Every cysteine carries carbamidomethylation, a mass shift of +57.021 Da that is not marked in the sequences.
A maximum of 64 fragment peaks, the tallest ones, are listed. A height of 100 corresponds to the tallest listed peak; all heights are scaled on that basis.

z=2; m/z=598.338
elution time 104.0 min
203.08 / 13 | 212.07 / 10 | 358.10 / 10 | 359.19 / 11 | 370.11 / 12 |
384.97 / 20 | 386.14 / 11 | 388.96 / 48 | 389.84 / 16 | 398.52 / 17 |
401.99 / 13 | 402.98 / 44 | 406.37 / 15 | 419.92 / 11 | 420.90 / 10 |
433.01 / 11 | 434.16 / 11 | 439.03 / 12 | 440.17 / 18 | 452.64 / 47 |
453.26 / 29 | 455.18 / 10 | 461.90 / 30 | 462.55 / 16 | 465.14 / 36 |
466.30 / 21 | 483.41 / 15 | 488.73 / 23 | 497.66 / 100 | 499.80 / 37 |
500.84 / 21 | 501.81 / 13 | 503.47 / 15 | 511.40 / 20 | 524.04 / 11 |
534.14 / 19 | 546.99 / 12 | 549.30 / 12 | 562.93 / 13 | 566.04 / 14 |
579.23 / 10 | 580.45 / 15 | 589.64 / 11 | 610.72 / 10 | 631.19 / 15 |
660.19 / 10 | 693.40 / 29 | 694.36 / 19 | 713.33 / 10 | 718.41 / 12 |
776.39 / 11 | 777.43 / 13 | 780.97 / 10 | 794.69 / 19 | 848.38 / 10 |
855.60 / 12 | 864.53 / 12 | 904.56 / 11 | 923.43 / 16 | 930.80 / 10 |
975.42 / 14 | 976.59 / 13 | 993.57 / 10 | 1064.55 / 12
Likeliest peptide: NPASLPLTQAAL
Certainty: 99%
Mods: none; Formula: C53H90N14O17; Matched intensity: 12%; Bond coverage: 6 of 11; From protein: Treacle protein (TCOF1, Q13428); Position in protein: 1066-1077; Organism: Homo sapiens; Peptide ends: one end was not made by the enzyme; Residues whose order the peaks leave open: N1-P2, A3-L5, Q9-A10, A11-L12
Peak annotations:
212.07 b_2
483.41 b_5
503.47 y_5
580.45 b_6
589.64 precursor-H2O(2+)
693.40 b_7
794.69 b_8
904.56 b_9-H2O
993.57 b_10

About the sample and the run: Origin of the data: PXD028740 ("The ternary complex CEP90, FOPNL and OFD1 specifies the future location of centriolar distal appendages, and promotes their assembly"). Sample from Homo sapiens. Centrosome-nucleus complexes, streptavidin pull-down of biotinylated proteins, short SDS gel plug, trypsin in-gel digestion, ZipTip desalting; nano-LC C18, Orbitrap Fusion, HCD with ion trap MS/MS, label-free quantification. Digestion enzyme: trypsin. MS/MS on Orbitrap Fusion, fragmentation by CID. Expect fragment mass errors of up to 0.5 m/z.